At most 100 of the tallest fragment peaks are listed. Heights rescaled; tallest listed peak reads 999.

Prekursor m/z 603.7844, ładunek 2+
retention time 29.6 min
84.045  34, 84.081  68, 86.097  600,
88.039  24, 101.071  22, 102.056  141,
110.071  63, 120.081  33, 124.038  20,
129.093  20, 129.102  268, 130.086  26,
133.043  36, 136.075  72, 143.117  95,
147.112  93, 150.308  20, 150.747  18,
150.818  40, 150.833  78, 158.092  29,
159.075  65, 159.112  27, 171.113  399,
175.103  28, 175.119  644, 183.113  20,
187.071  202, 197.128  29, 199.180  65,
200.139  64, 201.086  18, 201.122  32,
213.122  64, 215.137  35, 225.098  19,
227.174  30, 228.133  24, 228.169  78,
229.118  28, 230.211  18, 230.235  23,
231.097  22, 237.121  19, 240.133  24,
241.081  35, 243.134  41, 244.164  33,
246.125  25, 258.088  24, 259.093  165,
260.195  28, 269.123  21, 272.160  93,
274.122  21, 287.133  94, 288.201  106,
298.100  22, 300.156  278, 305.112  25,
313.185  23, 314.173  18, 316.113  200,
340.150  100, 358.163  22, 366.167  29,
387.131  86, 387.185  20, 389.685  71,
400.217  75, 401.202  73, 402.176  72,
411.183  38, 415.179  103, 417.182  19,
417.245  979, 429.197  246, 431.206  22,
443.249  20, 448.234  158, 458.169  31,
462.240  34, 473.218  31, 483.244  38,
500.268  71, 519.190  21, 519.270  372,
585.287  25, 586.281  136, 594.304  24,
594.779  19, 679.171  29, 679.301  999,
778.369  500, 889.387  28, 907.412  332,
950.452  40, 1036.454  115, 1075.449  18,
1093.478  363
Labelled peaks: 679.301 -> y(5), 175.119 -> y(1), 86.097 -> imm(L/I), 778.369 -> y(6), 171.113 -> b(2), 519.270 -> y(4), 1093.478 -> y(9), 907.412 -> y(7), 300.156 -> b(3), 429.197 -> b(4), 187.071 -> int. GE, 316.113 -> int. GEE, 259.093 -> int. EE, 448.234 -> y(3), 102.056 -> imm(E), 1036.454 -> y(8), 288.201 -> y(2), 415.179 -> int. GEEV, 340.150 -> y(5)²⁺, 143.117 -> a(2), 272.160 -> a(3), 401.202 -> a(4), 389.685 -> y(6)²⁺, 159.075 -> int. GE-CO, 411.183 -> b(4)-H2O, 133.043 -> imm(C(cam)), 241.081 -> int. EE-H2O, 84.045 -> imm(E-H2O), 201.122 -> int. EV-CO, 158.092 -> y(1)-NH3, 229.118 -> int. EV, 246.125 -> int. C[Carbamidomethyl]L-CO, 231.097 -> int. EE-CO, 431.206 -> y(3)-NH3, 358.163 -> int. EEV, 274.122 -> int. C[Carbamidomethyl]L, 594.779 -> p-H2O²⁺
Top hit: LGEEVC[Carbamidomethyl]AC[Carbamidomethyl]LR, near certain
Mods: carbamidomethylation on C6 and carbamidomethylation on C8 | Calculated mass: 1205.5533 Da | Mass error: +0.8 ppm | Matched intensity: 65% | Bonds covered: 9 of 9 | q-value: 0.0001 | Protein match: Medium-chain acyl-CoA ligase ACSF2, mitochondrial (PSYICH_LOCUS2511, A0A9P0CKV7) | Location: 288-297 | Organism: Psylliodes chrysocephalus | Observed mass: 1205.554 Da | Order not shown by the fragments: none

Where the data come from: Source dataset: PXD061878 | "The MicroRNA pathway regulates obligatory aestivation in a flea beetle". Material from Psylliodes chrysocephalus was analysed. Recorded for this sample: material: whole body, adult females (pool of 4). The sample was digested using trypsin. The instrument in this experiment was Q Exactive; ions were fragmented by HCD.